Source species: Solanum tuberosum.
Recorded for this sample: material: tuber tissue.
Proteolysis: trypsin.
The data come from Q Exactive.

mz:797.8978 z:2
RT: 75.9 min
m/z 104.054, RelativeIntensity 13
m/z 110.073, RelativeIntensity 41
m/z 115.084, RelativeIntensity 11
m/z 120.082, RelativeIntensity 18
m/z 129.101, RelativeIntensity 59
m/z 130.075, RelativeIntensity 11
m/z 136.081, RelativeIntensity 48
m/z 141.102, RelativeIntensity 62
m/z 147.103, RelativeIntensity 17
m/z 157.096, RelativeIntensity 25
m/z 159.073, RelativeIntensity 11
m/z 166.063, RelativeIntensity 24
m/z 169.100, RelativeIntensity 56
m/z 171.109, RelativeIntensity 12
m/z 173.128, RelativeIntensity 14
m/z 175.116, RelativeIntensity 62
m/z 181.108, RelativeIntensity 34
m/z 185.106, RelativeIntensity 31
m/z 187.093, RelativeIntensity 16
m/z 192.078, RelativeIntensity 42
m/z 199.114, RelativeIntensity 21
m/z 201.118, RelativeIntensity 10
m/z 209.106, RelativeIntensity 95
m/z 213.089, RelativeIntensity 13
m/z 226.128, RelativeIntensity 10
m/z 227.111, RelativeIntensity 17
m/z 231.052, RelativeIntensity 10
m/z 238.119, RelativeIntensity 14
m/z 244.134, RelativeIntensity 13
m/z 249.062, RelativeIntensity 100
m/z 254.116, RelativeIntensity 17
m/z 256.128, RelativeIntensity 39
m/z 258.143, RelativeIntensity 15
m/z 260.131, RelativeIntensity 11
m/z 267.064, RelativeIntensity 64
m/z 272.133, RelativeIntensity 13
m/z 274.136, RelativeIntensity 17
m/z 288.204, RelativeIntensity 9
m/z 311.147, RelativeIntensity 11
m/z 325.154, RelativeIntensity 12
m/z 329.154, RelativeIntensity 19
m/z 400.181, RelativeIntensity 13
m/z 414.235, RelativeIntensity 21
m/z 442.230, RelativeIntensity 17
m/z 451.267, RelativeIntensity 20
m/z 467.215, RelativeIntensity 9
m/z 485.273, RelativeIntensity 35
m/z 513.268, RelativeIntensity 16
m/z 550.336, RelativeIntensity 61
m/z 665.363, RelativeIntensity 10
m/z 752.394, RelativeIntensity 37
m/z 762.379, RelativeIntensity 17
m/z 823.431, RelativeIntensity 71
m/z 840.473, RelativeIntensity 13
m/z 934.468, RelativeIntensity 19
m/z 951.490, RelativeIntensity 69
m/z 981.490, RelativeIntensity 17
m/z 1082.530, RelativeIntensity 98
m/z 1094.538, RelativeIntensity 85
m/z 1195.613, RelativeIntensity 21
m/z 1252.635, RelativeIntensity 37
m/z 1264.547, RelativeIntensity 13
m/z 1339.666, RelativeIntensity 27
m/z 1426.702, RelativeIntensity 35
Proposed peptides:
  APSSGLMQASDVYIR (firm, 99%)
Theoretical neutral mass: 1593.7821 Da
Precursor mass error: -0.7 ppm
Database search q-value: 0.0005
From protein: ATP-dependent Clp protease proteolytic subunit (KY290_004163, A0ABQ7WVH4)
Location: 230-244
Protein's organism: Solanum tuberosum
Measured neutral mass: 1593.781 Da
Peak identities:
| m/z | ion |
|---|---|
| 104.054 | M immonium |
| 141.102 | a2+ |
| 238.119 | b3-H2O+ |
| 256.128 | b3+ |
| 258.143 | int SGL |
| 288.204 | y2+ |
| 325.154 | b4-H2O+ |
| 400.181 | b5+ |
| 442.230 | int PSSGL |
| 451.267 | y3+ |
| 485.273 | a6+ |
| 513.268 | b6+ |
| 550.336 | y4+ |
| 665.363 | y5+ |
| 752.394 | y6+ |
| 762.379 | y14++ |
| 823.431 | y7+ |
| 934.468 | y8-NH3+ |
| 951.490 | y8+ |
| 1082.530 | y9+ |
| 1195.613 | y10+ |
| 1252.635 | y11+ |
| 1339.666 | y12+ |
| 1426.702 | y13+ |